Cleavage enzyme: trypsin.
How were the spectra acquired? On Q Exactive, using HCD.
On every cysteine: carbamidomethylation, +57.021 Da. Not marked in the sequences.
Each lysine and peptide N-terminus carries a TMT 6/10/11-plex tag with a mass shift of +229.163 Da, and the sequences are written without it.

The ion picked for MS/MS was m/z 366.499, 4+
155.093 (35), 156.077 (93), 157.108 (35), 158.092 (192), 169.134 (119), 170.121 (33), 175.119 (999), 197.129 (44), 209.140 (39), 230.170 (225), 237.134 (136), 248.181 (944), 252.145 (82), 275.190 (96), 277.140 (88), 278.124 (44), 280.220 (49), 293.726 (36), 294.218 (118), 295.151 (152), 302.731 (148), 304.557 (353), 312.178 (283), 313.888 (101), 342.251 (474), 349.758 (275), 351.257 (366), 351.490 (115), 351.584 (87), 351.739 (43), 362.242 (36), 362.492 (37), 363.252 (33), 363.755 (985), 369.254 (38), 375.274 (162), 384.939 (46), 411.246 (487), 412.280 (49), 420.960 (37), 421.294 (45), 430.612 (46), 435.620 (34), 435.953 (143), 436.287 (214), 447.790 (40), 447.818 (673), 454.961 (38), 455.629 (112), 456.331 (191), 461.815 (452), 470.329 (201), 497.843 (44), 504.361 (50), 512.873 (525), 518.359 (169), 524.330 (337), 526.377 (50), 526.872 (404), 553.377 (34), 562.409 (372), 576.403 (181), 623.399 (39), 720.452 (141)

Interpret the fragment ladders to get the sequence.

The precursor at m/z 366.499 with charge 4+ has a neutral mass of 1461.967 Da.

From the C-terminus, the y series, with water plus one proton (19.018) as its origin:
y1 175.119: +156.101 = R
y2 312.178: +137.059 = H
y3 411.246: +99.068 = V
y4 524.330: +113.084 = L/I
y5 623.399: +99.069 = V
y6 720.452: +97.053 = P
Subtracting the last y ion from MH+: 742.52 = possibly K(+229.16) + R, after taking off the terminal +229.16 (order not shown)

Result: <gap 742.52>PVLVHR, incomplete where a mass is shown. L is written for L/I.

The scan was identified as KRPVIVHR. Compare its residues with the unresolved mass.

- (+229.16)-K(+229.16)R: calculated 742.522, observed 742.52
The whole peptide comes to 1461.966 Da, against 1461.967 measured.

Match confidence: confident
Fragment ions:
m/z 175.119: y1+
m/z 363.755: b2-NH3++
m/z 411.246: y3+
m/z 461.815: b4-NH3++
m/z 526.872: b5++
m/z 524.330: y4+
m/z 312.178: y2+
m/z 230.170: cleaved tag
m/z 470.329: b4++
m/z 158.092: y1-NH3+
m/z 576.403: b6++
m/z 518.359: b5-NH3++
m/z 295.151: y2-NH3+
m/z 720.452: y6+
m/z 237.134: internal-VH
m/z 169.134: internal-PV-CO
m/z 294.218: b1++
m/z 313.888: b4+++
m/z 351.584: b5+++
m/z 412.280: b3-NH3++
m/z 197.129: internal-PV
m/z 623.399: y5+
m/z 209.140: internal-VH-CO
m/z 362.492: parent-NH3++++ isotope
m/z 362.242: parent-NH3++++
m/z 157.108: y1-H2O+